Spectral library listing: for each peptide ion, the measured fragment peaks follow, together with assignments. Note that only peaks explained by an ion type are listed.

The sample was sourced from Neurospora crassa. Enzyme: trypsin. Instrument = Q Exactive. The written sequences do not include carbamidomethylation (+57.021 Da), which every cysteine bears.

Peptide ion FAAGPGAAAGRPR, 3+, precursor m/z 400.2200
(112.088 3) [imm. R-NH3] (120.081 100) [imm. F] (127.087 7) [internal-GP-CO] (155.082 10) [internal-GP] (158.093 3) [y(1)-NH3] (175.119 20) [y(1)] (191.118 30) [a(2)] (212.103 8) [internal-GPG] (219.113 14) [b(2)] (226.118 7) [internal-AGP]
(255.145 8) [y(2)-NH3] (272.172 8) [y(2)] (378.216 6) [y(8)++] (418.229 3) [y(9)-NH3++] (426.745 15) [y(9)++] (455.256 14) [y(10)++] (490.773 15) [y(11)++] (526.288 7) [y(12)++] (539.305 8) [y(5)-NH3] (556.321 38) [y(5)]
(610.339 10) [y(6)-NH3] (627.366 7) [y(6)] (738.396 9) [y(8)-NH3] (755.429 4) [y(8)]
ID confidence: 0.99